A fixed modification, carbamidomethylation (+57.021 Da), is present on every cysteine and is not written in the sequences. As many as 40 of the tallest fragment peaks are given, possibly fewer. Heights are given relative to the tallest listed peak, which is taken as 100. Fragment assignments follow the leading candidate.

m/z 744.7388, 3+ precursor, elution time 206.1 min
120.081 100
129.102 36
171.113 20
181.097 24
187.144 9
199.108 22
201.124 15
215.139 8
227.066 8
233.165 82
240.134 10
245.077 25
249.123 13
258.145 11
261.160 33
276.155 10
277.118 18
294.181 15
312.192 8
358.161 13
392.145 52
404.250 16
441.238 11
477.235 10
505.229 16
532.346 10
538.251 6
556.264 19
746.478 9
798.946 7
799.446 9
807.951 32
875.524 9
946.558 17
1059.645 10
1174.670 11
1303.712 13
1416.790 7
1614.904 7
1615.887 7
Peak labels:
276.155	y2
404.250	y3
532.346	y4
746.478	y6
875.524	y7
946.558	y8
1059.645	y9
1174.670	y10
1303.712	y11
1416.790	y12
1614.904	y14
807.951	y14 2+
261.160	b2
505.229	b4
129.102	y1-H2O
258.145	y2-H2O
798.946	y14-H2O 2+
799.446	y14-NH3 2+
233.165	a2
477.235	a4
171.113	internal PT-CO
181.097	internal PT-H2O
187.144	internal TL-CO
199.108	internal PT
215.139	internal TL
227.066	internal ED-H2O
245.077	internal ED
249.123	internal FE-CO
277.118	internal FE
294.181	internal IPT-H2O
312.192	internal IPT
358.161	internal EDI
392.145	internal FED
441.238	internal PTLE
556.264	internal PTLED
120.081	immonium F
Proposed sequence: IFEDIPTLEDLAETLKKEK (near certain, 99%)
Mods: none
Theoretical neutral mass: 2231.1937 Da
Mass error: +0.4 ppm
Intensity explained: 95%
Cleavages seen: 13 of 18
Protein: Gamma-interferon-inducible protein 16 (IFI16, Q16666)
Protein positions: 68-86
Neutral mass: 2231.195 Da

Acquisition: Origin (species): Homo sapiens. Sample details: material: peripheral blood mononuclear cells; treatment: inflammatory stimulation; extract: nuclear proteins; method: Q Exactive LC-MS/MS. Digested with trypsin. Fragmentation mode: HCD.